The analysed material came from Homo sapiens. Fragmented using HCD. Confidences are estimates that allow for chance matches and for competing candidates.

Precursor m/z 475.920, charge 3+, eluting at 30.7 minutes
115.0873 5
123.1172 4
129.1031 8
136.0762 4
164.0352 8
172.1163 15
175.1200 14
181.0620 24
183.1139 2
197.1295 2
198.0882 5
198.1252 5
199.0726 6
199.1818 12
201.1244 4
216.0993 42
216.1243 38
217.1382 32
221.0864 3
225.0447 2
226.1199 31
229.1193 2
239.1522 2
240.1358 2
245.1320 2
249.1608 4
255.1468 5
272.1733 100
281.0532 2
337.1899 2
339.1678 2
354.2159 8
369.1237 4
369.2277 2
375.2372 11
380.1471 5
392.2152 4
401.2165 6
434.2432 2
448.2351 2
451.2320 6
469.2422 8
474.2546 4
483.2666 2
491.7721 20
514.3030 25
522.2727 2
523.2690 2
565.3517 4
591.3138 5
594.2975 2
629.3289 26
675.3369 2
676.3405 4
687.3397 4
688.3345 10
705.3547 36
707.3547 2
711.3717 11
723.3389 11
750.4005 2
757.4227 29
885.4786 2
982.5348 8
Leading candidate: SQIDPQKDIEPR
Estimated confidence: secure, 99%
PTMs: none; Elemental formula: C60H100N18O22; Theoretical neutral mass: 1424.7260 Da; Explained intensity: 55%; Protein match: Zinc finger protein 281 (ZNF281, Q9Y2X9); Position in protein: 812-823; Observed mass: 1424.738 Da
Peak labels: y1 = 175.1200, y2 = 272.1733, y3 = 401.2165, y4 = 514.3030, y5 = 629.3289, y6 = 757.4227, y7 = 885.4786, y8 = 982.5348, y8²⁺ = 491.7721, b2 = 216.0993, y2-NH3 = 255.1468, y7-H2O²⁺ = 434.2432, b2-H2O = 198.0882, b2-NH3 = 199.0726, int(PQ-CO) = 198.1252, int(ID-CO) = 201.1244, int(PQ) = 226.1199, int(ID) = 229.1193, int(PQK) = 354.2159, int(DPQK) = 469.2422, int(PQKDIE) = 711.3717